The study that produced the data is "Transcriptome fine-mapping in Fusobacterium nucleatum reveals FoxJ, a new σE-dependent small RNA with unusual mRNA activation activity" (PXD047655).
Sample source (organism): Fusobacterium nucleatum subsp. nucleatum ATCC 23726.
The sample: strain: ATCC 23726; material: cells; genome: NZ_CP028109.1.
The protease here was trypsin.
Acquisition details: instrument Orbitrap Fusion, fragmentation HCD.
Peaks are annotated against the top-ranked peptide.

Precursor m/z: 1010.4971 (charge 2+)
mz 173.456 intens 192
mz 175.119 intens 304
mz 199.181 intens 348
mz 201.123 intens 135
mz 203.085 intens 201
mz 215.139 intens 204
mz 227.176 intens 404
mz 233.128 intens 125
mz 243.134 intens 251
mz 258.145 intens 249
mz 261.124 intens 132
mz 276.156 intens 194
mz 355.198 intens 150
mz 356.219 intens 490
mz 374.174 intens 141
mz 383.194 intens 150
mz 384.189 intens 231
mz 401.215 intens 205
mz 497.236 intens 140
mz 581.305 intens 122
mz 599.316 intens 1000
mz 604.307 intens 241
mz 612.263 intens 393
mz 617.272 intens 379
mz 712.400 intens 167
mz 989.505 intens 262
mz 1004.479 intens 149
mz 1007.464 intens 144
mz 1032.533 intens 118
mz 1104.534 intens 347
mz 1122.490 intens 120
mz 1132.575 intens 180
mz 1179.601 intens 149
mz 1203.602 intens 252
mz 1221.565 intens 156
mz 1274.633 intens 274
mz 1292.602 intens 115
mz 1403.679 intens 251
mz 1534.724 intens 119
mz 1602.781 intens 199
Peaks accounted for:
mz,ion
612.263,b6
258.145,y2-H2O
276.156,y2
1132.575,y9
355.198,a4
383.194,b4
1004.479,y8
497.236,b5
Top candidate: [Gln->pyro-Glu]-QGTLNDYIKEEIDEIEK - strong, 90%
PTMs: cyclisation to pyroglutamate on the N-terminus; Formula: C88H138N20O34; Monoisotopic mass: 2018.9684 Da; Mass error: +5.5 ppm; Share of listed intensity explained: 17%; Observed mass: 2018.980 Da
Further peaks fit a co-eluting peptide: MAITPYYFSLIDLNSDR (2+), giving y1 175.119, b2 203.085, y5 604.307, y9 1032.533, y10 1179.601, y13 1602.781